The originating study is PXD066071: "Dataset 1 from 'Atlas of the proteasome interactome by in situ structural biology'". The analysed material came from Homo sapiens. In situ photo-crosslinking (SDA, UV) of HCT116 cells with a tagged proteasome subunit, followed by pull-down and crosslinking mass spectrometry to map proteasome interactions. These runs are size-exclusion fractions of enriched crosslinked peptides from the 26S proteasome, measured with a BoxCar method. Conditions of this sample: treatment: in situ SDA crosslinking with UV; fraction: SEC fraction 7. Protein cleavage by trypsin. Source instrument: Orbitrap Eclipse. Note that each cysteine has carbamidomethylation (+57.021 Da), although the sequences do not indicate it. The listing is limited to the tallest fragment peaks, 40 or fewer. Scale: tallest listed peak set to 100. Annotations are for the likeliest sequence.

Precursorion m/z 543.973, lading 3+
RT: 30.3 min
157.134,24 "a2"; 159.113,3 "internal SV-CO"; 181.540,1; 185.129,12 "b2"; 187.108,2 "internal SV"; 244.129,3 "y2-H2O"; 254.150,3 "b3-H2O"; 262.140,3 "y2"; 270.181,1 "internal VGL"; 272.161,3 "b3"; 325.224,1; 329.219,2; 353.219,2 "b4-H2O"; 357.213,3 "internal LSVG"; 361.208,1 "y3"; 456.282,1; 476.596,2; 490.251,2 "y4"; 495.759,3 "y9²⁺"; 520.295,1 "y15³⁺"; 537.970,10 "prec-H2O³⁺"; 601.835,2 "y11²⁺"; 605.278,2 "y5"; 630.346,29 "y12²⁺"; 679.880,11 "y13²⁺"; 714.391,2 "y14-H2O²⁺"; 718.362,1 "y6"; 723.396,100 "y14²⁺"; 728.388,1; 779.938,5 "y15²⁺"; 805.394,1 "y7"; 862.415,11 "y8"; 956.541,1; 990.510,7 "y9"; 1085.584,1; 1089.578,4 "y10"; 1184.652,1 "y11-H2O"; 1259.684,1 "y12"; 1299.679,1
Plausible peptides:
- ALSVGLVKGSIDEVDK: confident, 99%
Modifications: none
Protein match: 26S proteasome non-ATPase regulatory subunit 13 (PSMD13, Q9UNM6)
Organism: Homo sapiens
Neutral mass: 1628.897 Da
Stretches of unproven order: D15-K16